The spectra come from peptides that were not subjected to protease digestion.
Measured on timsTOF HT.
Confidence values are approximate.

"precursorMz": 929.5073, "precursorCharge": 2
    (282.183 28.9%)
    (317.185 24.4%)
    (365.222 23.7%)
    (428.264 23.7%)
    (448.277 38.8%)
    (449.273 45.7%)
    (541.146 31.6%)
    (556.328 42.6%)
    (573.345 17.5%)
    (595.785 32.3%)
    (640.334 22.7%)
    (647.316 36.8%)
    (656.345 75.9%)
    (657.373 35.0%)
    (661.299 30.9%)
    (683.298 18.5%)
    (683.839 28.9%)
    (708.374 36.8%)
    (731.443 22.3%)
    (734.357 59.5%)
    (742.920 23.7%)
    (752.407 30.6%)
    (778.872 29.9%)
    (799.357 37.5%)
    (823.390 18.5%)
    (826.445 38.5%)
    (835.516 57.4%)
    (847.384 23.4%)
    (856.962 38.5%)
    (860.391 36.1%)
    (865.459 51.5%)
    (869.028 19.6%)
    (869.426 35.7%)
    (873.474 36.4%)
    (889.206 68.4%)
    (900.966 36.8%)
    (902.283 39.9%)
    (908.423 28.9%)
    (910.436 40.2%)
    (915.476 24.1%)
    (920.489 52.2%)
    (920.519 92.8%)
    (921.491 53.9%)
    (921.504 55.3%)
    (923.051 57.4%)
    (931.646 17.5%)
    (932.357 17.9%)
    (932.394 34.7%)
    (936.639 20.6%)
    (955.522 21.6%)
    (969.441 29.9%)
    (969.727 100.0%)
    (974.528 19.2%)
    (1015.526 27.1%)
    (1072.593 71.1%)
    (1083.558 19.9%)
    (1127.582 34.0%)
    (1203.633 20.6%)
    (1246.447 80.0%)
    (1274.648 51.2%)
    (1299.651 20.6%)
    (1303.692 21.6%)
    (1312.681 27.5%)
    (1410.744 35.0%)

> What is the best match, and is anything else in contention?
KWLQTEVQNPSVTSKI
Certainty: high

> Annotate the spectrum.
656.35  b11++
1072.59  y10+
920.49  precursor-H2O++
865.46  y15++
556.33  b4+
448.28  y4+
856.96  y15-NH3++
657.37  b5+
1410.74  b12+
1127.58  b9+
428.26  b3+
640.33  b5-NH3+
731.44  y7+
955.52  y9-H2O+

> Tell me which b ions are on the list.
b3, b4, b5, b9, b11 and b12.

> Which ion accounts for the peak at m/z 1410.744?
The ion b12+ gives the peak at m/z 1410.744; it corresponds to the first 12 residues (KWLQTEVQNPSV), charge 1+.

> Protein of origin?
Bifunctional epoxide hydrolase 2 (Ephx2, P34914), residues 539 to 554.

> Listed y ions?
y4, y7, y10 and y15.